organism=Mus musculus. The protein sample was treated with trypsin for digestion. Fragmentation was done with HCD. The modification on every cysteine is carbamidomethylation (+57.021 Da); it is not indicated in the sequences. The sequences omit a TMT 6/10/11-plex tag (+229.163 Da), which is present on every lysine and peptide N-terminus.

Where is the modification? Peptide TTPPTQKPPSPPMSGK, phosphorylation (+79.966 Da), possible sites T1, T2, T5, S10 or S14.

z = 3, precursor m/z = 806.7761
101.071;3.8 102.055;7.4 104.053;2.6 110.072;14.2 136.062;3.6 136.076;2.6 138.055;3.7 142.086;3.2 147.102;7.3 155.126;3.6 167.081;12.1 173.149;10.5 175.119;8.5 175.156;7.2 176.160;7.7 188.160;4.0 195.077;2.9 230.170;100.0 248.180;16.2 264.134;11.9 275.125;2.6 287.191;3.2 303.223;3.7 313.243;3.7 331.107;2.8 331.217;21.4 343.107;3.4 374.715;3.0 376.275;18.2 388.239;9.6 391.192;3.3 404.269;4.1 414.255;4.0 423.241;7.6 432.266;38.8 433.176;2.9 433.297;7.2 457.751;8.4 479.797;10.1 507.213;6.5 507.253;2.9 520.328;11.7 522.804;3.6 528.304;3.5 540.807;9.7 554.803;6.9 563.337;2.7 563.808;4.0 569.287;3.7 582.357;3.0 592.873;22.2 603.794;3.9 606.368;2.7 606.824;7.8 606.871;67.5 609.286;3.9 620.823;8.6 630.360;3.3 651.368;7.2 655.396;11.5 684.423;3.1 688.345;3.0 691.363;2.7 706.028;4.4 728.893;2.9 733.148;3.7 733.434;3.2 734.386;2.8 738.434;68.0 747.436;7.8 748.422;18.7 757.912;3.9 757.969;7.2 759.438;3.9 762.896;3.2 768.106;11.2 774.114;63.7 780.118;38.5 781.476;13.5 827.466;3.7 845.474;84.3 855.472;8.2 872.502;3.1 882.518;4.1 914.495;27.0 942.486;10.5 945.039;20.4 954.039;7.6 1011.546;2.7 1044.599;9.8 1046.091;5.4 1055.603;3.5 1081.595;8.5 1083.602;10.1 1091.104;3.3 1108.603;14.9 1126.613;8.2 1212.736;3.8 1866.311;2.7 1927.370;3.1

Modification site S10, peptide TTPPTQKPPS[Phospho]PPMSGK. With the modification on S10 there is a fit to y3 at 520.328, y5 at 748.422 and y6 at 845.474; with it on S14 there is not. Evidence: b7^2 at 606.871, b8^2 at 655.396 and b6 at 855.472. Fits S10. Does not fit T5. b2 at 432.266, b7^2 at 606.871 and b8^2 at 655.396: consistent with S10, not with T2.

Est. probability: 0.99
Annotation: immonium Q at 101.071, immonium M at 104.053, cleaved tag at 230.170, a1 at 303.223, b1 at 331.217, y5^2 at 374.715, y1 at 376.275, a2 at 404.269, b2-H2O at 414.255, y6^2 at 423.241, b2 at 432.266, y2 at 433.297, y7-H3PO4^2 at 457.751, y3 at 520.328, y9-H3PO4^2 at 554.803, y9^2 at 603.794, b7^2 at 606.871, y4 at 651.368, b8^2 at 655.396, internal PTQK at 684.423, y10-H3PO4^2 at 733.434, b10-H3PO4^2 at 738.434, y5 at 748.422, precursor-H3PO4^3 at 774.114, internal PPTQK at 781.476, y6-H2O at 827.466, y6 at 845.474, b6 at 855.472, y7-H3PO4 at 914.495, y14-H3PO4^2 at 945.039, y8-H3PO4 at 1011.546, y9-H3PO4 at 1108.603, b7 at 1212.736